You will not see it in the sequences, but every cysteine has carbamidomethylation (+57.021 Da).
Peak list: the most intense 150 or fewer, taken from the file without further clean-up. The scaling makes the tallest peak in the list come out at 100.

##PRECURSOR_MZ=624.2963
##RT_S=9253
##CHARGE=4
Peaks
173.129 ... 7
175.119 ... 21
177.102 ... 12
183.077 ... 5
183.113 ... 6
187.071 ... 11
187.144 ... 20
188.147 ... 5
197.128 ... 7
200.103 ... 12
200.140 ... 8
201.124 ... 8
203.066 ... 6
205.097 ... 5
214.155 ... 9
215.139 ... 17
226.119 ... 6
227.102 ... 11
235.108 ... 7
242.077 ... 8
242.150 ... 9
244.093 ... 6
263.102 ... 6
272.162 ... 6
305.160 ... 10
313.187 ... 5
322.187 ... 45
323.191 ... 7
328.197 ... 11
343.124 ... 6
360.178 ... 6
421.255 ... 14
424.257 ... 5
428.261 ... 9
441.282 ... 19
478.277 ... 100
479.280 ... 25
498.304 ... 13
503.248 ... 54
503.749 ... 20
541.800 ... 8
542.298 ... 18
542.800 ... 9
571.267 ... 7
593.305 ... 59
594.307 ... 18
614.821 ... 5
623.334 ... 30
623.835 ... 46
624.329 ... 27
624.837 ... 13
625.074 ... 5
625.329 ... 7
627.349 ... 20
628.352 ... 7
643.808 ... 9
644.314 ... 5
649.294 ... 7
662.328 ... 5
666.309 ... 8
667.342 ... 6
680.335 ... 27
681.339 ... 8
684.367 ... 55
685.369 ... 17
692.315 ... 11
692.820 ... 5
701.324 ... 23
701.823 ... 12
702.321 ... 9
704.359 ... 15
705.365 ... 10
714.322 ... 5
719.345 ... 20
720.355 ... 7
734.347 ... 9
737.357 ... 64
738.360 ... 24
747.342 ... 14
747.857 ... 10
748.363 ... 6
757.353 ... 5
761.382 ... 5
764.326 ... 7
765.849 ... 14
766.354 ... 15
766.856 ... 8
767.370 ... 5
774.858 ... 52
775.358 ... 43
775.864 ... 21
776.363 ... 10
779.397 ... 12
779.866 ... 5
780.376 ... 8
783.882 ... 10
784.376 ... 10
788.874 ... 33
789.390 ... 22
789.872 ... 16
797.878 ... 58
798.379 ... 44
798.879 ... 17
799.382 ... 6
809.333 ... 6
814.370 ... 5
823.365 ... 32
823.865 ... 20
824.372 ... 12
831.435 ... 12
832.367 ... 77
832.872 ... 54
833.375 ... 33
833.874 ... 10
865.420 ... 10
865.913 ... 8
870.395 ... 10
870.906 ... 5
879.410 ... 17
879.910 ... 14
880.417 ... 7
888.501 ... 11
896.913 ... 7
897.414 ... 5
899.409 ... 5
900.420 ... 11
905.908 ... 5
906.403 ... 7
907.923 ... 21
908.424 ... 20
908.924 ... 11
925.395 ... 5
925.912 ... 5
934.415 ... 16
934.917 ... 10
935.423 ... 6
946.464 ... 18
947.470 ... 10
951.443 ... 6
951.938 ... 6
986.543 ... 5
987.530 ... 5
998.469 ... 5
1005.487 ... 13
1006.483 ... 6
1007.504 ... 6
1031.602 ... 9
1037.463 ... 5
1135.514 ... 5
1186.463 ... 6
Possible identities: {"KAQLGEGFDFDRETYGSDGVFR": "99%"}
Modified residues: none
Elemental formula: C110H160N30O37
Intensity explained: 69%
Measured neutral mass: 2493.156 Da
Assignments: 478.277 y4, 832.367 y14^2, 737.357 y7, 593.305 y5, 797.878 b14^2, 684.367 b7, 832.872 y14^2 iso1, 774.858 y13^2, 322.187 y2, 798.379 b14^2 iso1, 775.358 y13^2 iso1, 788.874 b14-18^2, 833.375 y14^2 iso2, 823.365 y14-18^2, 680.335 y6, 479.280 y4 iso1, 738.360 y7 iso1, 701.324 y12^2, 175.119 y1, 907.923 b16^2, 775.864 y13^2 iso2, 719.345 y7-18, 908.424 b16^2 iso1, 823.865 y14-18^2 iso1, 627.349 b6, 441.282 b4, 946.464 b9, 594.307 y5 iso1, 879.410 b15^2, 798.879 b14^2 iso2, 685.369 b7 iso1, 934.415 y16^2, 766.354 y13-18^2 iso1, 765.849 y13-18^2, 421.255 y3, 879.910 b15^2 iso1, 498.304 b5, 177.102 internal-GF-28, 200.103 internal-AQ, 824.372 y14-18^2 iso2, 701.823 y12^2 iso1, 831.435 b8, 328.197 b3, 908.924 b16^2 iso2, 692.315 y12-18^2, 187.071 internal-GE, 900.420 y8, 934.917 y16^2 iso1, 776.363 y13^2 iso3, 305.160 y2-17, 833.874 y14^2 iso3, 947.470 b9 iso1, 702.321 y12^2 iso2, 214.155 internal-QL-28, 643.808 y11^2, 242.150 internal-QL, 681.339 y6 iso1, 200.140 b2, 766.856 y13-18^2 iso2, 906.403 y15^2 iso1, 235.108 internal-FD-28, 628.352 b6 iso1, 880.417 b15^2 iso2, 720.355 y7-18 iso1, 323.191 y2 iso1, 667.342 b7-17, 360.178 y7-18^2, 183.113 b2-17, 951.938 b17^2 iso1, 935.423 y16^2 iso2, 263.102 internal-FD, 244.093 internal-GEG, 799.382 b14^2 iso3, 203.066 internal-SD, 951.443 b17^2, 899.409 b16-17^2, 905.908 y15^2, 692.820 y12-18^2 iso1, 205.097 internal-GF, 662.328 y6-18, 424.257 b4-17, 644.314 y11^2 iso1, 1037.463 b19^2, 313.187 internal-AQL

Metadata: Recorded for this sample: organism: Synechococcus; treatment: cyanophage infection. Digested with trypsin. The fragmentation method was HCD, and the measurements were made on Q Exactive.